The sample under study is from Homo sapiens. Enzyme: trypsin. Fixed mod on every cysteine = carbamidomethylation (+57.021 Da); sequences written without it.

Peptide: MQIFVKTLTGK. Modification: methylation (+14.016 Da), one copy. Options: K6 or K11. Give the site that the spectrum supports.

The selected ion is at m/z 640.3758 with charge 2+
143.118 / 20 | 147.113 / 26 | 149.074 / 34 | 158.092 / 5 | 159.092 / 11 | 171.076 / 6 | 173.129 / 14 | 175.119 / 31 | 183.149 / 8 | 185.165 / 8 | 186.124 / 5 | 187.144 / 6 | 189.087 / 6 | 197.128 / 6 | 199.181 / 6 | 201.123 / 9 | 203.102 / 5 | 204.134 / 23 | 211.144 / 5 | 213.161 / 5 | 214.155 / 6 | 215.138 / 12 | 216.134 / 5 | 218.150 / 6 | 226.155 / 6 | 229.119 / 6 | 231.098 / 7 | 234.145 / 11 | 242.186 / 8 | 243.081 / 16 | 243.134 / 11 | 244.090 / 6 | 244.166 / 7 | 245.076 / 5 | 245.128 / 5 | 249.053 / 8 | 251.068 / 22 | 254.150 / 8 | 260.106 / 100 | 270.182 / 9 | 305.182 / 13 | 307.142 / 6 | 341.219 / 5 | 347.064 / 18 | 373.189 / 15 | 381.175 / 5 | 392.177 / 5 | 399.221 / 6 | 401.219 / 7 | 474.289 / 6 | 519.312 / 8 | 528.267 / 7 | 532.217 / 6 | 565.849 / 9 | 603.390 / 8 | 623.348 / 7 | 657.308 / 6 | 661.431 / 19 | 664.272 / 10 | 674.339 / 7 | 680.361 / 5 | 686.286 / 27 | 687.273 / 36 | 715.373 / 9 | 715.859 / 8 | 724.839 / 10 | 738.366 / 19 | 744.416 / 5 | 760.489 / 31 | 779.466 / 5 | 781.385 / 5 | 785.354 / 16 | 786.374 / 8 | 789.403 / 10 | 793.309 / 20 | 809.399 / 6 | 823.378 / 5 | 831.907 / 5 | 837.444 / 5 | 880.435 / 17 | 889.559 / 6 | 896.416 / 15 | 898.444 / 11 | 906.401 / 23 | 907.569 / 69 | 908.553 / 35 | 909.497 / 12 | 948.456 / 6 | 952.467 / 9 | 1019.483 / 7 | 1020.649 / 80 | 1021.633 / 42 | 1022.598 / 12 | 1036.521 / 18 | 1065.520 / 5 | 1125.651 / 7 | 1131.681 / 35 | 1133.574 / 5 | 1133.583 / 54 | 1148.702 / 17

It is on K6, making the peptide MQIFVK[Methyl]TLTGK. Fits K6, not K11: y1 at 147.113, y2 at 204.134 and y3 at 305.182.

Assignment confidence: highly likely
Marked peaks: y1 147.113, y2-H2O 186.124, y2 204.134, b2-NH3 243.081, b2 260.106, y3 305.182, b3 373.189, y5 519.312, y10-H2O++ 565.849, y6 661.431, b6-NH3 744.416, y7 760.489, y8-H2O 889.559, y8 907.569, y9 1020.649, y10-NH3 1131.681, y10 1148.702